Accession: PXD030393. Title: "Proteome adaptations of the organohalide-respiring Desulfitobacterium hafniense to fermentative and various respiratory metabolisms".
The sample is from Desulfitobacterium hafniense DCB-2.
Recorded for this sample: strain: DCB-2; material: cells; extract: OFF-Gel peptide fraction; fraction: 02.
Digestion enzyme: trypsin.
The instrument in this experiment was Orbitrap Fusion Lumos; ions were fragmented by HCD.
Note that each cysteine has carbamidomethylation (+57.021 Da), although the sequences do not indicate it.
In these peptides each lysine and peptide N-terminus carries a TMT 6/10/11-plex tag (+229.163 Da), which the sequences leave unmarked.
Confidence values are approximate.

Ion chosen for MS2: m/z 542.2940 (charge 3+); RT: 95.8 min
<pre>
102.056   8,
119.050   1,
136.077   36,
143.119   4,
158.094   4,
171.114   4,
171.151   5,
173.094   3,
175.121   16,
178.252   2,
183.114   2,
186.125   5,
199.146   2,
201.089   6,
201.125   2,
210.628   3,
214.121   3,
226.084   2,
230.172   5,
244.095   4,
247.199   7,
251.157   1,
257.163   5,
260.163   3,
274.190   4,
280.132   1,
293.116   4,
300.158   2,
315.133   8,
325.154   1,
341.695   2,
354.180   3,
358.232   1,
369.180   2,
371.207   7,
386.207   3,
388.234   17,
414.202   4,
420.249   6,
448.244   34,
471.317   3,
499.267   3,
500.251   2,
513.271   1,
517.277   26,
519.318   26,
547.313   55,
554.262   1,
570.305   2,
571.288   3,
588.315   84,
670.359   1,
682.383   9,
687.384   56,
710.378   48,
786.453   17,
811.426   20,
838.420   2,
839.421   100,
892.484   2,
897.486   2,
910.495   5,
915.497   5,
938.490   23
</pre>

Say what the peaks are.
mz,ion
175.121,y1
274.190,y2
388.234,y3
517.277,y4
588.315,y5
687.384,y6
786.453,y7
915.497,y8
448.244,b1
547.313,b2
710.378,b3
839.421,b4
938.490,b5
158.094,y1-NH3
257.163,y2-NH3
371.207,y3-NH3
499.267,y4-H2O
500.251,y4-NH3
570.305,y5-H2O
571.288,y5-NH3
670.359,y6-NH3
897.486,y8-H2O
420.249,a1
519.318,a2
682.383,a3
811.426,a4
910.495,a5
143.119,int VA-CO
171.114,int VA
171.151,int VV-CO
173.094,int AE-CO
186.125,int NV-CO
199.146,int VV
201.089,int AE
214.121,int NV
226.084,int EN-H2O
244.095,int EN
293.116,int YE
300.158,int VAE
315.133,int AEN
414.202,int VAEN
102.056,E immonium
136.077,Y immonium
230.172,tag ion

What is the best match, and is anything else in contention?
W(diox)VYEVVAENVR - 90%

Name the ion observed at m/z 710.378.
The peak at m/z 710.378 is the ion b3, which here means the first 3 residues (WVY), charge 1+.

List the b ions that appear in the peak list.
b1, b2, b3, b4 and b5.

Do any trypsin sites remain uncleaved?
Count: 0.

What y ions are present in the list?
y1, y2, y3, y4, y5, y6, y7 and y8.